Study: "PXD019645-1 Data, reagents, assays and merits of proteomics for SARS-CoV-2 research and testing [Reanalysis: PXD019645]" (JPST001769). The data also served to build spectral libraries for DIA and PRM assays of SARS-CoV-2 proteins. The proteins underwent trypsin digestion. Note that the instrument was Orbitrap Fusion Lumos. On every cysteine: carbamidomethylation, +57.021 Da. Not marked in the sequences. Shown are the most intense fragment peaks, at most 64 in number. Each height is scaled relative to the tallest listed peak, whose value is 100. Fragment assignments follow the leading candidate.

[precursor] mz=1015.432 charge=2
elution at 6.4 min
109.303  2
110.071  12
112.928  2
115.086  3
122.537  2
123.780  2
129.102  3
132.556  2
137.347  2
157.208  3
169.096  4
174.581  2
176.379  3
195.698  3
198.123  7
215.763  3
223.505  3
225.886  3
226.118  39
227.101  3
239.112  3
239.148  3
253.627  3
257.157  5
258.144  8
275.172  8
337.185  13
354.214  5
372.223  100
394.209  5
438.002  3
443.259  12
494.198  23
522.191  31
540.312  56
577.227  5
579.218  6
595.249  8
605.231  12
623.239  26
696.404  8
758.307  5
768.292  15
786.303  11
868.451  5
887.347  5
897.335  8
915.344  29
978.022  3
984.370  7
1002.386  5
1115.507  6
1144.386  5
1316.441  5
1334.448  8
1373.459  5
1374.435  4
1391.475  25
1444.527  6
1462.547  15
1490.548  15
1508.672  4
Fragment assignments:
372.223  y3
540.312  y5
226.118  int. PQ
522.191  b5
915.344  b8
623.239  b6
1391.475  b13
494.198  a5
1462.547  a14
768.292  b7-H2O
1490.548  b14
110.071  imm. H
605.231  b6-H2O
443.259  y4
786.303  b7
595.249  a6
696.404  y7
897.335  b8-H2O
1334.448  b12
275.172  y2
258.144  y2-NH3
984.370  b9-H2O
198.123  int. PQ-CO
1115.507  y11
1373.459  b13-H2O
1002.386  b9
354.214  y3-H2O
758.307  a7
887.347  a8
1144.386  b10-H2O
868.451  y9
394.209  int. PAPQ
1316.441  b12-H2O
1374.435  b13-NH3
1508.672  y14
169.096  int. PA
129.102  y1-H2O
239.112  int. HT
Shortlist:
* (-17.03)-QGSEHTYESCGDGVPAPQK, probability 0.99
Modified residues: cyclisation to pyroglutamate on the N-terminus; Calculated monoisotopic mass: 2028.8483 Da; Share of listed intensity explained: 86%; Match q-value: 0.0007; Order not fixed by the main ion series: Q1-H5, G11-D12, Q18-K19